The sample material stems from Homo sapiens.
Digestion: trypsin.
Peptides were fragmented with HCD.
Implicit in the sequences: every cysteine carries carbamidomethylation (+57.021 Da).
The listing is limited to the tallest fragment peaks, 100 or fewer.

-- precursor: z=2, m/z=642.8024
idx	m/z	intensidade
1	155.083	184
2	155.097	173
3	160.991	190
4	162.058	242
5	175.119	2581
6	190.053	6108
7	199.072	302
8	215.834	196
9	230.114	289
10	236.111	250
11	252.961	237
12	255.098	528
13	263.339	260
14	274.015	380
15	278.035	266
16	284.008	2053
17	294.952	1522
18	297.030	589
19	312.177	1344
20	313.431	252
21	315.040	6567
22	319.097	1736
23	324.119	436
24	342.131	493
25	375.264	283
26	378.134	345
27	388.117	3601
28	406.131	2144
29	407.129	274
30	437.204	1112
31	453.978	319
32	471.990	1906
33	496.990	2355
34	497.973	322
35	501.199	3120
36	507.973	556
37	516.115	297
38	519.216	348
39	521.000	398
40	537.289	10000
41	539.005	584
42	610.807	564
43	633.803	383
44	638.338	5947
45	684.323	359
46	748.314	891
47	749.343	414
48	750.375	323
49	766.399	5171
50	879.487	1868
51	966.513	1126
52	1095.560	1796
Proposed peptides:
1. [+42.0106]-M[+15.9949]ESLQTPQHR [0.99]
Mods: acetylation on the N-terminus and oxidation on M1 | Error: -2.0 ppm | Cleavages seen: 8 of 9 | Precursor neutral mass: 1283.590 Da
Ions assigned:
  537.289 y4+
  190.053 b1+
  638.338 y5+
  766.399 y6+
  388.117 b3-H2O+
  501.199 b4-H2O+
  175.119 y1+
  406.131 b3+
  879.487 y7+
  1095.560 y9+
  319.097 b2+
  312.177 y2+
  966.513 y8+
  748.314 b6+
  610.807 parent-CH4SO++
  255.098 b2-CH4SO+
  342.131 b3-CH4SO+
  633.803 parent-H2O++
  684.323 b6-CH4SO+
  519.216 b4+
  378.134 a3+
  230.114 int QT
  162.058 a1+